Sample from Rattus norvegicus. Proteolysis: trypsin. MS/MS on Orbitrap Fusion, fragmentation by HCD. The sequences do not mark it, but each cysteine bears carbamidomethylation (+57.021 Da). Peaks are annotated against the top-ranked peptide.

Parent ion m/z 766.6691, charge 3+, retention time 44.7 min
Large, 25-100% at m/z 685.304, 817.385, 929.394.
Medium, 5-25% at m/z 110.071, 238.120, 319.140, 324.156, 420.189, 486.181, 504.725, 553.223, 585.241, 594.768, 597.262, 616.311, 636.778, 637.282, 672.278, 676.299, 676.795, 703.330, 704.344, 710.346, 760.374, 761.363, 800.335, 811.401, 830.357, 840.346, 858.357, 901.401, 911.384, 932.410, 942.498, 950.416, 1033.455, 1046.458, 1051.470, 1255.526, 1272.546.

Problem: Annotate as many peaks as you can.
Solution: 319.140: y2 | 420.189: y3 | 616.311: y5 | 817.385: y8 | 932.410: y9 | 1046.458: y10 | 1272.546: y12 | 636.778: y12^2 | 685.304: y13^2 | 486.181: b4 | 585.241: b5 | 672.278: b6 | 858.357: b7 | 929.394: b8 | 1255.526: y12-NH3 | 676.299: y13-H2O^2 | 676.795: y13-NH3^2 | 840.346: b7-H2O | 911.384: b8-H2O | 504.725: b9-H2O^2 | 830.357: a7 | 901.401: a8 | 324.156: internal-PPE | 553.223: internal-PPEND | 110.071: Imm-H | 637.282: y12^2 isotope

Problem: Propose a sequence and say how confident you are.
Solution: TSCHVSWAPPENDGGSPVTHY
Estimated confidence: almost certain, 99%

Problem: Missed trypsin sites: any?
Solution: Missed sites: 0.

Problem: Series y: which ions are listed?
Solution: y2, y3, y5, y8, y9, y10, y12 and y13.

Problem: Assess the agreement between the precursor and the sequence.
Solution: Against the calculated m/z of 766.6675, the error is +2.1 ppm.

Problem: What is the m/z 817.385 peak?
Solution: m/z 817.385 is labelled y8, which refers to the last 8 residues (GGSPVTHY), charge 1+.